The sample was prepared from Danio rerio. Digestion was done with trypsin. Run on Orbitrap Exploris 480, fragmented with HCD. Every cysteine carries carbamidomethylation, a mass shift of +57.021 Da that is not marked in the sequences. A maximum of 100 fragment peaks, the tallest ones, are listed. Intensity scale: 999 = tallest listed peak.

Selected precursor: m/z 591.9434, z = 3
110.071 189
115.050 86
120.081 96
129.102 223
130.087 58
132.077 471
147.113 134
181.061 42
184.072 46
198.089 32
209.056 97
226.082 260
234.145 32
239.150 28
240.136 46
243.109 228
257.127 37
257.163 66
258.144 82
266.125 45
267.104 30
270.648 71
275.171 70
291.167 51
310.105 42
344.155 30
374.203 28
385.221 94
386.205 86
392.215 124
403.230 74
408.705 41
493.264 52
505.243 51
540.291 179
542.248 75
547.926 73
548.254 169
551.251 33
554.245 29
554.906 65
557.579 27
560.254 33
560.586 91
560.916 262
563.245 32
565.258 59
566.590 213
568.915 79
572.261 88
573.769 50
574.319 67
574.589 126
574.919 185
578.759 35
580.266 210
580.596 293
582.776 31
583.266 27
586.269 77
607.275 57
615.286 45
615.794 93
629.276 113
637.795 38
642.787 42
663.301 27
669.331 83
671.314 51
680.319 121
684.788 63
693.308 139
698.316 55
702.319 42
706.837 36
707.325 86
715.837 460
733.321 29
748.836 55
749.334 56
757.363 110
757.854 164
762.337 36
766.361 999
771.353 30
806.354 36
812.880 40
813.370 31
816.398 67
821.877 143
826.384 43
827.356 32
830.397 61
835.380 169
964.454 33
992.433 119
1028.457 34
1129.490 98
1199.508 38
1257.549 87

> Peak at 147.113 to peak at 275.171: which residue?
The match is glutamine (Q): gap 128.058, residue mass 128.059.

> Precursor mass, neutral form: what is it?
Taking the proton mass 1.00728 off the m/z and then multiplying by 3 gives 1772.808 Da.

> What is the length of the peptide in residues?
14 residues long.

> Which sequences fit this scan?
NQTAEREEFEHQQK
Est. probability: 99%

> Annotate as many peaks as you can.
immonium H 110.07; immonium F 120.08; y1-H2O+ 129.10; y1-NH3+ 130.09; y1+ 147.11; b2-NH3+ 226.08; b2+ 243.11; internal-QQ 257.13; y2-H2O+ 257.16; y2-NH3+ 258.14; internal-HQ 266.13; y4++ 270.65; y2+ 275.17; b3+ 344.16; y3-H2O+ 385.22; y3-NH3+ 386.21; y3+ 403.23; y6++ 408.71; y4+ 540.29; precursor-NH3+++ 586.27; y9++ 615.79; y5+ 669.33; y10-H2O++ 671.31; y10++ 680.32; y11-H2O++ 706.84; y11-NH3++ 707.33; y11++ 715.84; y12-H2O++ 757.36; y12-NH3++ 757.85; y12++ 766.36; y6+ 816.40; y13-NH3++ 821.88; y13++ 830.40

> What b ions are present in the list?
b2 and b3.

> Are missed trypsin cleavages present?
1, namely after R6.

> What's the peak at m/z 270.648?
The ion observed at m/z 270.648 is y4++. It represents the last 4 residues (HQQK), charge 2+.